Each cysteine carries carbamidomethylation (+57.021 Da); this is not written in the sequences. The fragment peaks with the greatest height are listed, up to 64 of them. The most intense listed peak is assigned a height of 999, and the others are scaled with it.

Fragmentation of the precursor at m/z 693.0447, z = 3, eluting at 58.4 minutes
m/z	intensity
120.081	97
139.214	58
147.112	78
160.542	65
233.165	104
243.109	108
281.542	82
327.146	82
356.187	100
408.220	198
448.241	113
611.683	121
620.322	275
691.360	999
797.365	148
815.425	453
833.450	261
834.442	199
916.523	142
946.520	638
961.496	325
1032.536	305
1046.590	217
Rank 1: KTYPEITLVAGNVATAEATK [probable]
Chemical formula: C92H153N23O31
Precursor error: +1.0 ppm
Share of listed intensity explained: 76%
Bond coverage: 8 of 19
Protein match: Inosine-5'-monophosphate dehydrogenase (guaB, P65169)
Location: 268-287
Order not fixed by the main ion series: K1-T7, G11-V13, T15-A16, E17-T19
Peak annotations: y1 at 147.11, y4 at 448.24, y6 at 620.32, y7 at 691.36, y10 at 961.50, y11 at 1032.54, b7 at 833.45, b8 at 946.52, y17-NH3²⁺ at 834.44, b7-H2O at 815.43, b7-H2O²⁺ at 408.22, internal AGN at 243.11

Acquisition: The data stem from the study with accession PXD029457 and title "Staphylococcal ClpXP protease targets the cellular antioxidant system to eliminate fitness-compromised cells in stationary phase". The sample was taken from Staphylococcus aureus. Protease: trypsin. What were the spectra measured on? Orbitrap Fusion Lumos.